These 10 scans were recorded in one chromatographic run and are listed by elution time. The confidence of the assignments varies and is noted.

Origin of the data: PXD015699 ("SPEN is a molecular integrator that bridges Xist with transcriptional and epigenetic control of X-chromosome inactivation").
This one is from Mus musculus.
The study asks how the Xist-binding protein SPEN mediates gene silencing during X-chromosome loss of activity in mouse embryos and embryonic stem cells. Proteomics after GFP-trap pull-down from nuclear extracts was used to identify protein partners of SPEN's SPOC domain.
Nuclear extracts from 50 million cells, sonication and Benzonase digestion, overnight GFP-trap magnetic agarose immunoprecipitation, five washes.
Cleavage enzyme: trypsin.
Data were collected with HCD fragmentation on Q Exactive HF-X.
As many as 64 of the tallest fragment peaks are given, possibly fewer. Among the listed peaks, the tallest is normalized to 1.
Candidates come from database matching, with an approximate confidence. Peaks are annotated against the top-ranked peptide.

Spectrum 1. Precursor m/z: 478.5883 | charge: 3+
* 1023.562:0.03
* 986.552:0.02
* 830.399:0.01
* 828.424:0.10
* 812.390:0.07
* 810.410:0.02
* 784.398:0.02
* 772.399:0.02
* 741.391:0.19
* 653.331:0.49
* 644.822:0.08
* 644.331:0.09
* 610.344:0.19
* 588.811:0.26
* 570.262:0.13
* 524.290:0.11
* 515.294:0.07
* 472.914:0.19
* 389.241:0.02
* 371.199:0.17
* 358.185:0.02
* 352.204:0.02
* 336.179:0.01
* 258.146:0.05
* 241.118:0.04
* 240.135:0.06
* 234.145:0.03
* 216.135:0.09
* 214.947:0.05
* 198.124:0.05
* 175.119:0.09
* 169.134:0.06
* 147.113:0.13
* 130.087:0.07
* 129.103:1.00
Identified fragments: y1+ +R = 175.119; y6++ = 352.204; y9++ +SEK = 524.290; y10++ +E = 588.811; y11++ +E = 653.331; b2+ +KE = 258.146; y11-H2O++ = 644.331; y11-NH3++ = 644.822; b2-H2O+ = 240.135; b2-NH3+ = 241.118; parent-NH3+++ = 472.914
Matches:
#1 KEESEKPRGFAR - 98%
Modified residues: none | Share of listed intensity explained: 37%

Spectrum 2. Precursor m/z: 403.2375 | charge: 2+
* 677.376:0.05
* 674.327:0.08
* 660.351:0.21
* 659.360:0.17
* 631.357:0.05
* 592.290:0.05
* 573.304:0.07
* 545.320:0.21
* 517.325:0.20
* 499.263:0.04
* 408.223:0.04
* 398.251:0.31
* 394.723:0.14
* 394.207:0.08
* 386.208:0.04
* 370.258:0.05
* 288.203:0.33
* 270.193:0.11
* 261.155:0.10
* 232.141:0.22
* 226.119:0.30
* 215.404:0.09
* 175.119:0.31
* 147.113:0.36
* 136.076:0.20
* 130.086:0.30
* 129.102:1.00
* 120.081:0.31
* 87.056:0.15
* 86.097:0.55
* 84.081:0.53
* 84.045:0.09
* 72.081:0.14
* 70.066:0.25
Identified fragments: y1+ +K = 147.113; y2+ +N = 261.155; y3+ +F = 408.223; b4+ = 398.251; b5+ +F = 545.320; b6+ +N = 659.360; y1-H2O+ = 129.102; y1-NH3+ = 130.086; a4+ = 370.258; a5+ = 517.325; parent-NH3++ = 394.723; Imm-K-NH3 = 84.081; Imm-L/I = 86.097; Imm-N = 87.056; Imm-F = 120.081
Matches:
#1 ARLGFNK - 30%

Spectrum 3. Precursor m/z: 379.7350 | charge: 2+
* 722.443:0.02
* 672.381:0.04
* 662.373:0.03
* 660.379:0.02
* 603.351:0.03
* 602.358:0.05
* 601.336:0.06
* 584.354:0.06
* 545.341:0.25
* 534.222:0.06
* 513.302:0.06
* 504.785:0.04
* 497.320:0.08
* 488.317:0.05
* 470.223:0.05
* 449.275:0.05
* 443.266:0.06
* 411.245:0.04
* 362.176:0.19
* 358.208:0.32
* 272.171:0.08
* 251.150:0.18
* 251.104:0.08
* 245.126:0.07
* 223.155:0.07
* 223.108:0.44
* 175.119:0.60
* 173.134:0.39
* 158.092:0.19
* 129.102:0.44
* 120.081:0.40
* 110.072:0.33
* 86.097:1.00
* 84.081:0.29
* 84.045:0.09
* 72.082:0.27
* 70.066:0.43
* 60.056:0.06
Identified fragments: y1+ +R = 175.119; y4+ +LLS = 488.317; y5+ +G = 545.341; b5+ = 497.320; b6+ +S = 584.354; y1-NH3+ = 158.092; y2-NH3+ = 245.126; y3-NH3+ = 358.208; Imm-L/I = 86.097
Matches:
#1 GRGLLSR - 80%

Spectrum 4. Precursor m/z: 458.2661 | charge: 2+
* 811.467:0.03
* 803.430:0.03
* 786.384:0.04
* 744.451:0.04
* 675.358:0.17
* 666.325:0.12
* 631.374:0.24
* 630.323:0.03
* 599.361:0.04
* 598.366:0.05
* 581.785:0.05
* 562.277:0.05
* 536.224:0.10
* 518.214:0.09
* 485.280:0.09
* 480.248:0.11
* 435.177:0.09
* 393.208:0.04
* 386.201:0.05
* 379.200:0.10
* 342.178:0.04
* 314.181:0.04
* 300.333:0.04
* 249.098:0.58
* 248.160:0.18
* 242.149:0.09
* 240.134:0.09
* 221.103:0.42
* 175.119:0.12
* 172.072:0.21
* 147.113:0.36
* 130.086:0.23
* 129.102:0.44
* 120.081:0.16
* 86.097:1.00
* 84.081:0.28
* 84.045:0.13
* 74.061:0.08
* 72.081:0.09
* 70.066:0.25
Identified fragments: y1+ +K = 147.113; y6+ = 631.374; y7+ +I = 744.451; b2+ +NG = 172.072; b4+ +IG = 342.178; y1-H2O+ = 129.102; y1-NH3+ = 130.086; a4+ = 314.181; internal IGTN = 386.201; Imm-V = 72.081; Imm-T = 74.061; Imm-K-NH3 = 84.081; Imm-L/I = 86.097
Matches:
#1 NGIGTNLVK - 65%

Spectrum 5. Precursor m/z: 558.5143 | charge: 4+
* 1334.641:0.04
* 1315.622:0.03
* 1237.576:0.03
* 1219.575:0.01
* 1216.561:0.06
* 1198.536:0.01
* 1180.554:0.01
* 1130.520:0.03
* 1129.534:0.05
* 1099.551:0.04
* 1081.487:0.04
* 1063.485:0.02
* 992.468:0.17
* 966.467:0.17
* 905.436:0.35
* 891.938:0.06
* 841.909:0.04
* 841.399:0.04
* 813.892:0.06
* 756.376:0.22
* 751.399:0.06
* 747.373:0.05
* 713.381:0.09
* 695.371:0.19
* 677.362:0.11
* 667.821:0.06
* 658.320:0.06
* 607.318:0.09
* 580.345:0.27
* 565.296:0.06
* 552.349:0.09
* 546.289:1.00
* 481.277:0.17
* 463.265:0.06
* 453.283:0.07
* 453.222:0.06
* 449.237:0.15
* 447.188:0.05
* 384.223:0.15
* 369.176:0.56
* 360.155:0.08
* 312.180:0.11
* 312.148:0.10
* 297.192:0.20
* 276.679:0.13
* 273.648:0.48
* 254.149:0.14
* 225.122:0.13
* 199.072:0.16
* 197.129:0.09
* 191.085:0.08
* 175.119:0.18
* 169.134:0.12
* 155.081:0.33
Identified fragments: y1+ +R = 175.119; y2+ +H = 312.180; b9+ = 905.436; b9++ = 453.222; b10+ +S = 992.468; b3-H2O+ = 297.192
Matches:
#1 KVSEGCLTSSQDGVENDGLHR - 25%
Probable co-eluting peptide: ESIPAKSPVPGVDPVVSHSPFDPHHR/5 at m/z 558.49, with y3+ = 449.237; y4+ = 546.289; b7+ = 713.381; y10+ = 1216.561; y11+ = 1315.622

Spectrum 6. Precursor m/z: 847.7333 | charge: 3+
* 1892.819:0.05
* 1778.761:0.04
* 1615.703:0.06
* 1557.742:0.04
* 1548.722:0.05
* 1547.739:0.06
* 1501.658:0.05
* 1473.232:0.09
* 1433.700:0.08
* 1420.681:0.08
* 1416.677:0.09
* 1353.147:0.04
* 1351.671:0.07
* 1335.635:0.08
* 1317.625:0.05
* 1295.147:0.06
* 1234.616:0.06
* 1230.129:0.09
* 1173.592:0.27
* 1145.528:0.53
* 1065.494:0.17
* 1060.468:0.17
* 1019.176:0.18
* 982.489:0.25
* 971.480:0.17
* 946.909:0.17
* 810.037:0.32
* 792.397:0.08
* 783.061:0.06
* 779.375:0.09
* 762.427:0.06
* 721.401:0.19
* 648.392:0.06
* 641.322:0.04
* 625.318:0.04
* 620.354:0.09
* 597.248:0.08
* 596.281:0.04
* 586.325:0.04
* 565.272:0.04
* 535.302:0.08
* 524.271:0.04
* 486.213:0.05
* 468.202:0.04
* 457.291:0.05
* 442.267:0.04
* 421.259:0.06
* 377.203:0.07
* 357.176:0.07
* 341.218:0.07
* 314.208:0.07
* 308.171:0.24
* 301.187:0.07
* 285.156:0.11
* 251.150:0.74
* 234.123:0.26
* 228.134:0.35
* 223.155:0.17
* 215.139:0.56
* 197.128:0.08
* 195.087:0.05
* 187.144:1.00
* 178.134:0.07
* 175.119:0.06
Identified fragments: none
Matches: unidentified

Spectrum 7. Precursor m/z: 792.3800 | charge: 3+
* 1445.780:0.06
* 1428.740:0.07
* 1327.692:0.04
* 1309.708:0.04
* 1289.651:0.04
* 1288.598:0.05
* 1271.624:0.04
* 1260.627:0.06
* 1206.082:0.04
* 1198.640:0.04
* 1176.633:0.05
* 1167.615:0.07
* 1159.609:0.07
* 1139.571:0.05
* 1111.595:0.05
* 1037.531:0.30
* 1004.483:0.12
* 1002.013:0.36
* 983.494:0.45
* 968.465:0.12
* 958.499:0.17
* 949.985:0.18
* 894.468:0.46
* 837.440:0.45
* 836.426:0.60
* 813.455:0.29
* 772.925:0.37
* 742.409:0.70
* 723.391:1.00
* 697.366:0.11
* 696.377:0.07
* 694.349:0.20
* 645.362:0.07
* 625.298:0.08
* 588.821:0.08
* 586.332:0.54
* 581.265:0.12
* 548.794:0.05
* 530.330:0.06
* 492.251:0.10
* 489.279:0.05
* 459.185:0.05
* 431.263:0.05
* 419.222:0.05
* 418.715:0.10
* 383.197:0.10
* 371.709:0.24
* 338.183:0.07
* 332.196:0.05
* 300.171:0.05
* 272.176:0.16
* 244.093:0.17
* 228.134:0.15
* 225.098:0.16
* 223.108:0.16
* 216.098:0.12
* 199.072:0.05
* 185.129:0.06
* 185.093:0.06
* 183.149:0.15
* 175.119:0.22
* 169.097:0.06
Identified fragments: none
Matches: no peptide assigned
Seems to contain ions of: SHIENIAAFLASQNEVPATPLEELTYRR/4 at m/z 793.16, with y1+ = 175.119; b2+ = 225.098; b3+ = 338.183; b5+ = 581.265; b6+ = 694.349; b8+ = 836.426; b9+ = 983.494; b11+ = 1167.615; y9+ = 1176.633; y12+ = 1445.780

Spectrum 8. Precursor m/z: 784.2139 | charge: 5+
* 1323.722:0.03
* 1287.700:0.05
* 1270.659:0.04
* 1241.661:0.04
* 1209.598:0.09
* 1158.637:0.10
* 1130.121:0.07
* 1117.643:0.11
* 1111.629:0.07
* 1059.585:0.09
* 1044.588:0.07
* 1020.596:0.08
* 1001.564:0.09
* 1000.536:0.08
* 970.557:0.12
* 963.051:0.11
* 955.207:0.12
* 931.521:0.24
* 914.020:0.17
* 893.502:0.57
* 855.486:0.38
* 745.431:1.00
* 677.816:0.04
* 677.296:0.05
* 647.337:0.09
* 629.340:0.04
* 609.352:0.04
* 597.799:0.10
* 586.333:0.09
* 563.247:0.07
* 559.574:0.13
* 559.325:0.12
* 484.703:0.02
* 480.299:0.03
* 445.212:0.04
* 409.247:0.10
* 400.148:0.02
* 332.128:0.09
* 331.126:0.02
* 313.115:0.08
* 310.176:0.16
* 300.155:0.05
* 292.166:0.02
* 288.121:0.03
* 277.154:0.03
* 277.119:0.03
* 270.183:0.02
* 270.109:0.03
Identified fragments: none
Matches: unidentified

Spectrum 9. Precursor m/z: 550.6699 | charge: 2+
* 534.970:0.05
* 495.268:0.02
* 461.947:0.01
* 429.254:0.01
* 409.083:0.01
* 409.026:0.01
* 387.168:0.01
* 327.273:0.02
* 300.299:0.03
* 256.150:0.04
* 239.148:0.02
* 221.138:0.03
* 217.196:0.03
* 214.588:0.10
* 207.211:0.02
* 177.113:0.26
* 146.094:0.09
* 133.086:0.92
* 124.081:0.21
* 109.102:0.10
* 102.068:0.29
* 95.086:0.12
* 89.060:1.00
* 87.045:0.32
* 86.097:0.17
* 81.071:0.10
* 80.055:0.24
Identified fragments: none
Matches: unknown

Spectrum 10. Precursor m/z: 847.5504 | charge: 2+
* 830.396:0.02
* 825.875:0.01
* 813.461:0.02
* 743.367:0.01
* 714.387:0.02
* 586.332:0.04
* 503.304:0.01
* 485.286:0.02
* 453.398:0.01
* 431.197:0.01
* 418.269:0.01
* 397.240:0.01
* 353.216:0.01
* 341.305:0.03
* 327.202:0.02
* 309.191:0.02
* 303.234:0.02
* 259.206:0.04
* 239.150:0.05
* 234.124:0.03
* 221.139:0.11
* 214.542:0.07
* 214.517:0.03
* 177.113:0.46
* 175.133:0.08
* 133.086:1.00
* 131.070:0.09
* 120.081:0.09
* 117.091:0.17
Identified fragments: none
Matches: not identified